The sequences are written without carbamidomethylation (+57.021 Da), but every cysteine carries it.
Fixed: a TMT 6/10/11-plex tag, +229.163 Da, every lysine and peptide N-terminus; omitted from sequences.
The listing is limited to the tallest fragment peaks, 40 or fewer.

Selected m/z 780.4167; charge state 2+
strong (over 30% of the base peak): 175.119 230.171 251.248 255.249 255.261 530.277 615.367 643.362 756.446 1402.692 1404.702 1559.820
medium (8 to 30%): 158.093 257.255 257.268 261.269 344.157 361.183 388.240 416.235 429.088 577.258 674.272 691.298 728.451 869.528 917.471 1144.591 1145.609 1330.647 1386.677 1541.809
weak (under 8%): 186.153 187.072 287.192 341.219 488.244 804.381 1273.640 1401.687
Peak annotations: 158.093 [y1-NH3], 175.119 [y1], 230.171 [cleaved tag], 287.192 [b1], 341.219 [int. LIN], 344.157 [y3-NH3], 361.183 [y3], 388.240 [a2], 416.235 [b2], 530.277 [b4], 577.258 [y5], 615.367 [a5], 643.362 [b5], 674.272 [y6-NH3], 691.298 [y6], 728.451 [a6], 756.446 [b6], 804.381 [y7], 869.528 [b7], 917.471 [y8], 1144.591 [y11], 1273.640 [y12], 1559.820 [p]
Top candidate: GEGGILINSEGER
Certainty: confident, 99%
Formula: C62[13C]4H111N18[15N]O24
Explained intensity: 52%
Cleavages seen: 9 of 12
Protein match: Succinate dehydrogenase [ubiquinone] flavoprotein subunit, mitochondrial (A0A3Q2DQ87)
Location: 312-324
Stretches of unproven order: S9-E10, G11-E12

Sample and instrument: The sample was prepared from Cyprinodon variegatus. Recorded for this sample: run type: fraction series; material: liver; sex: male; TMT mix: 5 ethinyl estradiol 100 ng/L pools and 5 solvent control (DMSO) pools; time: 7 days exposure. Proteolytic enzyme: trypsin. Mass spectrometer: LTQ Orbitrap Elite.